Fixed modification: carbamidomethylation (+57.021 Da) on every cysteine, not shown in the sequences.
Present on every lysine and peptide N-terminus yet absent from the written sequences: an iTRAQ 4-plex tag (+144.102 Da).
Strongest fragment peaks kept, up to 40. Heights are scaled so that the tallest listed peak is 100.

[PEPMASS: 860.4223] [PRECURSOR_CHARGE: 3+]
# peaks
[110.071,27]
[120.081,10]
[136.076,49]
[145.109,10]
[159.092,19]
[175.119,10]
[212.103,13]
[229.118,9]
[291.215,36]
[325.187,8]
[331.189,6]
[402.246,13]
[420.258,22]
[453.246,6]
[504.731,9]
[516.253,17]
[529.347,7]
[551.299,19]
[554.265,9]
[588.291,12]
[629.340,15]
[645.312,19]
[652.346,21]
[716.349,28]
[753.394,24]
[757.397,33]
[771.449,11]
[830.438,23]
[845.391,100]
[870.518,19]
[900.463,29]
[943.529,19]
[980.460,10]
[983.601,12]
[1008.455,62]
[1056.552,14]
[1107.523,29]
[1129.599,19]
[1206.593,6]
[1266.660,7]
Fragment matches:
291.215,y1 +K
420.258,y2 +E
551.299,y3 +M
652.346,y4 +T
753.394,y5 +T
900.463,y6 +F
1056.552,y8 +GV
331.189,b1 +W
588.291,b4 +GEA
645.312,b5 +G
716.349,b6 +A
845.391,b7 +E
1008.455,b8 +Y
1107.523,b9 +V
1206.593,b10 +V
402.246,y2-H2O
980.460,a8
229.118,internal-VE
120.081,imm F
136.076,imm Y
159.092,imm W
145.109,tag ion
Shortlist:
* WGEAGAEYVVESTGVFTTMEK (prob. 99%)
Mods: only the fixed ones | Elemental formula: C110[13C]6H175N25[15N]2O37S | Precursor error: -2.1 ppm | Matched intensity: 68% | Precursor neutral mass: 2578.245 Da

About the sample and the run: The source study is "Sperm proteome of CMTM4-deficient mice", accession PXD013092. The sample material stems from Mus musculus. Experimental condition: material: sperm; itraq mix: Cmtm4 knockout and wild type. The protein sample was treated with trypsin for digestion. Recorded on Q Exactive.